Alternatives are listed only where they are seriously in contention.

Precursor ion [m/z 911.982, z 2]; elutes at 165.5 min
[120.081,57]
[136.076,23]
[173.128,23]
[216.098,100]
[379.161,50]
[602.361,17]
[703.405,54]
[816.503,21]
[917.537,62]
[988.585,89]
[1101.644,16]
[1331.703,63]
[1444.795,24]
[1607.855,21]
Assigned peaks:
* 216.098 = b2
* 988.585 = y10
* 1331.703 = y13
* 917.537 = y9
* 703.405 = y7
* 379.161 = b3
* 1444.795 = y14
* 136.076 = immonium Y
* 816.503 = y8
* 1607.855 = y15
* 602.361 = y6
* 1101.644 = y11
Sequence: SQYLDDIATLTGGTVIR (confident)
Order not fixed by the main ion series: S1-Q2, G12-R17

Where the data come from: The proteins underwent trypsin digestion. Source instrument: Q Exactive.